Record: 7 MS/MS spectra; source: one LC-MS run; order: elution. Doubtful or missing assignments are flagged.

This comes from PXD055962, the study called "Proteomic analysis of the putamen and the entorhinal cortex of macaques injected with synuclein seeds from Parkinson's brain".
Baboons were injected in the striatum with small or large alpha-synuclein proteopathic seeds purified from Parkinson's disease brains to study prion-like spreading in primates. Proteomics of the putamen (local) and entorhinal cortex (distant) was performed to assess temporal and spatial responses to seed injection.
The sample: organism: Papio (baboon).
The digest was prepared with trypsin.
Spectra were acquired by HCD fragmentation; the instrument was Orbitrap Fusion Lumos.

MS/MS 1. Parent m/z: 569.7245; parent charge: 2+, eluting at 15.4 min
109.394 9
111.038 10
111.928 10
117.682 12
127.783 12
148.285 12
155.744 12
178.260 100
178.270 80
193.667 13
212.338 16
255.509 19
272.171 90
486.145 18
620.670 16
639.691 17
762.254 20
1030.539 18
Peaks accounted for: nothing assigned
Candidates: unknown

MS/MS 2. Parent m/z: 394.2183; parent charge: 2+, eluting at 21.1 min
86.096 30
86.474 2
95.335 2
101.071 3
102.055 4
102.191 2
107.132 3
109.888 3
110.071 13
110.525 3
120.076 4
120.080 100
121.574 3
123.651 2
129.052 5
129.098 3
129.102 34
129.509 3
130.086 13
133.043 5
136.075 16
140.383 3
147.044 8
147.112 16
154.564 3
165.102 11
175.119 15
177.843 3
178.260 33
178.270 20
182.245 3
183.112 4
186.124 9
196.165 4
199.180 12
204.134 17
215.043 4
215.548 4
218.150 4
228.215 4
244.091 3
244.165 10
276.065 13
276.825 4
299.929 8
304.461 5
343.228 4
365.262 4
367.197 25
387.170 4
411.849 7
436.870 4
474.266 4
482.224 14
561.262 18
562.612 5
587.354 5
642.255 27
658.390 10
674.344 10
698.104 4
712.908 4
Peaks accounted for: nothing assigned
Candidates: unknown

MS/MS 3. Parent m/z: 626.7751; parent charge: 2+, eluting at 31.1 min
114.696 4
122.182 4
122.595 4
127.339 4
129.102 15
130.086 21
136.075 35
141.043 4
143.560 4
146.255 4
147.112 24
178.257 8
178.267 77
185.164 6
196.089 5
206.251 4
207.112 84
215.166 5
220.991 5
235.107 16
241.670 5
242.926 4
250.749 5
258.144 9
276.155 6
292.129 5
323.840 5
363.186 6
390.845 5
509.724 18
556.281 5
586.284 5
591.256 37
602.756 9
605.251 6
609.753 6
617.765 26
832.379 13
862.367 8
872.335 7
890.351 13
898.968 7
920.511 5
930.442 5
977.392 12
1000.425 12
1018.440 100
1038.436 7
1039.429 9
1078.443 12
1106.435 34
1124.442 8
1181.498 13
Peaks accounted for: nothing assigned
Candidates: unassigned

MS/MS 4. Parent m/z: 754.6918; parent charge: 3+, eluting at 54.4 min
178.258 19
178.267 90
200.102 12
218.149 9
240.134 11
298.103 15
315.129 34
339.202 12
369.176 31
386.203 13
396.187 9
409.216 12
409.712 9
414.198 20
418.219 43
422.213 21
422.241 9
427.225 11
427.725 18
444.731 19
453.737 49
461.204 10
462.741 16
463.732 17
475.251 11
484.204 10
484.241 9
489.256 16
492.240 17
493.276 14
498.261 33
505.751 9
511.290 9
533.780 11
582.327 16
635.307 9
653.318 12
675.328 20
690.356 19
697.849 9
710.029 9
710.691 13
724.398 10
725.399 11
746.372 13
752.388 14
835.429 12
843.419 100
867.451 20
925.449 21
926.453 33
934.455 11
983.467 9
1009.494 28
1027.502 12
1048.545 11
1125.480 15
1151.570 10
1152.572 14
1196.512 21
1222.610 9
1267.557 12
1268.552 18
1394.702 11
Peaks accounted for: nothing assigned
Candidates: unknown

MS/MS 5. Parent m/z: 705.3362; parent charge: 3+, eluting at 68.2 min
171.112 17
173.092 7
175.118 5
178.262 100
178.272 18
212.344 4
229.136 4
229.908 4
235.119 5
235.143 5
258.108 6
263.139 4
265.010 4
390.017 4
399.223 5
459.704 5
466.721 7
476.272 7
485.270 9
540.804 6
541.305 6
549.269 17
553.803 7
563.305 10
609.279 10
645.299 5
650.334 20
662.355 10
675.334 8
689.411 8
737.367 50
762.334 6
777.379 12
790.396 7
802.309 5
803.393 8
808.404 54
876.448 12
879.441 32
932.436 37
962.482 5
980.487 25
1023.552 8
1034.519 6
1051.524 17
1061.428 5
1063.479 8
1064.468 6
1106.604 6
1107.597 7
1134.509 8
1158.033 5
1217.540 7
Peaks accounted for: nothing assigned
Candidates: unassigned

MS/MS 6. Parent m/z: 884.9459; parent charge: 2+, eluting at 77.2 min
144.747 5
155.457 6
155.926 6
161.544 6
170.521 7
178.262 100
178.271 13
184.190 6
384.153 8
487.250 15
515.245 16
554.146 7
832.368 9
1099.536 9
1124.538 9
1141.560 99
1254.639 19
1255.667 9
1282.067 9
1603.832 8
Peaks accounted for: nothing assigned
Candidates: no confident match

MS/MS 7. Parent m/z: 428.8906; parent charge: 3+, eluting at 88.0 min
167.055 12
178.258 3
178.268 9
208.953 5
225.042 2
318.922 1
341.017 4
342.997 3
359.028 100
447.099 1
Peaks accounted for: nothing assigned
Candidates: unknown